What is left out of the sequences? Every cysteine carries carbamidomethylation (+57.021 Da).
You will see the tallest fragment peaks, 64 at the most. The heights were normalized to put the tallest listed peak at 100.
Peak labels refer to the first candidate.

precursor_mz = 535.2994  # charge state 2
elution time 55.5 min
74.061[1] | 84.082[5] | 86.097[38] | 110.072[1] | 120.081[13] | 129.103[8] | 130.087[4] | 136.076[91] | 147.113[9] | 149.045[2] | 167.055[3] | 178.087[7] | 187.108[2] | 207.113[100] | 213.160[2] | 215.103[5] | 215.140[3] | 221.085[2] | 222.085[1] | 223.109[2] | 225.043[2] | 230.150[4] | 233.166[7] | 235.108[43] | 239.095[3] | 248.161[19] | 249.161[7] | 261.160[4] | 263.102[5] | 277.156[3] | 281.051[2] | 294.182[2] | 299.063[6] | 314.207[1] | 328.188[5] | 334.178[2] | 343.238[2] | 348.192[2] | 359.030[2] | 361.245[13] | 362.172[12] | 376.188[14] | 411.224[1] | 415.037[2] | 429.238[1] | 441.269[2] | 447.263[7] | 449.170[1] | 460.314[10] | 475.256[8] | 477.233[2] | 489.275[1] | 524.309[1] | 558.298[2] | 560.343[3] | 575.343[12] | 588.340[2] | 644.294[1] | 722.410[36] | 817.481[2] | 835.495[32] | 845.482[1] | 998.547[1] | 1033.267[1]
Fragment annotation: y1+ +K = 147.113 | y2+ +T = 248.161 | y3+ +L = 361.245 | y4+ +V = 460.314 | y5+ +D = 575.343 | y6+ +F = 722.410 | y7+ +L = 835.495 | b2+ +AY = 235.108 | b3+ +L = 348.192 | y1-H2O+ = 129.103 | y1-NH3+ = 130.087 | y2-H2O+ = 230.150 | y3-H2O+ = 343.238 | y7-H2O+ = 817.481 | a2+ = 207.113 | int DV-CO = 187.108 | int VL = 213.160 | int DV = 215.103 | int LT = 215.140 | int LF-CO = 233.166 | int YL-CO = 249.161 | int LF = 261.160 | int FD = 263.102 | int YL = 277.156 | int VLT = 314.207 | int DVL = 328.188 | int FDV = 362.172 | int LFD = 376.188 | int DVLT = 429.238 | int LFDV = 475.256 | imm T = 74.061 | imm K-NH3 = 84.082 | imm L/I = 86.097 | imm F = 120.081 | imm Y = 136.076
Candidate: AYLFDVLTK
Confidence: very high
Other contenders: -
Modified residues: none | Formula: C52H80N10O14 | Mass error: -1.2 ppm | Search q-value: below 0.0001 | Measured neutral mass: 1068.584 Da | Residues whose order the peaks leave open: A1-Y2

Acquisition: Sample source (organism): Fusarium graminearum. Conditions of this sample: extract: stress granule-enriched fraction. The protease here was trypsin. Instrument | Q Exactive.